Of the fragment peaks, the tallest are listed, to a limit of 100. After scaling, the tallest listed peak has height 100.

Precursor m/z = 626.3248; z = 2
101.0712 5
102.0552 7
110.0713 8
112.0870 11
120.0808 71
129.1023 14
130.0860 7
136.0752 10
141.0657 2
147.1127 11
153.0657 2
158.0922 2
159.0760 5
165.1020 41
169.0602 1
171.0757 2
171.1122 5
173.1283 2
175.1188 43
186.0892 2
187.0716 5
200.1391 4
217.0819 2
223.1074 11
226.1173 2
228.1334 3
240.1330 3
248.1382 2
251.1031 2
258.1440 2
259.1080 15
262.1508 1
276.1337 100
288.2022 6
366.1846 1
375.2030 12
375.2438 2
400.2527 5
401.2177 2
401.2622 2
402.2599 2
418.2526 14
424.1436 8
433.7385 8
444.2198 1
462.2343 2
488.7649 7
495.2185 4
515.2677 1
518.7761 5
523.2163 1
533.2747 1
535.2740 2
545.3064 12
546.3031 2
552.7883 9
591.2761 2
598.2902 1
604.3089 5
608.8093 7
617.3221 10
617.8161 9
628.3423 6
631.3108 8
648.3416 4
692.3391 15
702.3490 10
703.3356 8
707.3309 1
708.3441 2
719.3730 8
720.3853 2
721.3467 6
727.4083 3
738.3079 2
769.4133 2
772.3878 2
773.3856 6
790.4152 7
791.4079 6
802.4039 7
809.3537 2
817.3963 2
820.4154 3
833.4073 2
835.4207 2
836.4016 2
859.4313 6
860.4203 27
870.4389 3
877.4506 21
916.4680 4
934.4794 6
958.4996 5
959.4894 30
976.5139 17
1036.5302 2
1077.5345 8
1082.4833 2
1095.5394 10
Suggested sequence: FQVSAATESRR
ID confidence: firm
Modifications: none
Theoretical neutral mass: 1250.6367 Da
Mass error: -1.4 ppm
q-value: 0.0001
Peak identities:
- 175.1188: y1
- 418.2526: y3
- 648.3416: y5
- 719.3730: y6
- 790.4152: y7
- 877.4506: y8
- 976.5139: y9
- 488.7649: y9²⁺
- 552.7883: y10²⁺
- 276.1337: b2
- 375.2030: b3
- 462.2343: b4
- 533.2747: b5
- 604.3089: b6
- 1077.5345: b10
- 158.0922: y1-NH3
- 631.3108: y5-NH3
- 702.3490: y6-NH3
- 773.3856: y7-NH3
- 859.4313: y8-H2O
- 860.4203: y8-NH3
- 958.4996: y9-H2O
- 959.4894: y9-NH3
- 259.1080: b2-NH3
- 444.2198: b4-H2O
- 515.2677: b5-H2O
- 248.1382: a2
- 617.3221: precursor-H2O²⁺
- 617.8161: precursor-NH3²⁺
- 141.0657: internal-SA-H2O
- 159.0760: internal-SA
- 200.1391: internal-QV-CO
- 217.0819: internal-ES
- 228.1334: internal-QV
- 240.1330: internal-VSA-H2O
- 258.1440: internal-VSA
- 101.0712: immonium Q
- 102.0552: immonium E
- 112.0870: immonium R-NH3
- 120.0808: immonium F

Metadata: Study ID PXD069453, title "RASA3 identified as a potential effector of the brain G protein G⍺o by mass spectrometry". Sample from Mus musculus. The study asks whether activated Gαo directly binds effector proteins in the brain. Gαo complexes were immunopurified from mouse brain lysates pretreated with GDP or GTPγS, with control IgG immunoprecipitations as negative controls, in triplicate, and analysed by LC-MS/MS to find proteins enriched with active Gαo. Conditions of this sample: material: whole brain lysate immunoprecipitate; treatment: anti-Gαo IP, GDP; dose: 100 µM nucleotide; extract: gel plug in-gel tryptic digest. Peptides were produced with trypsin as the protease. Mass spectrometer: Q Exactive Plus.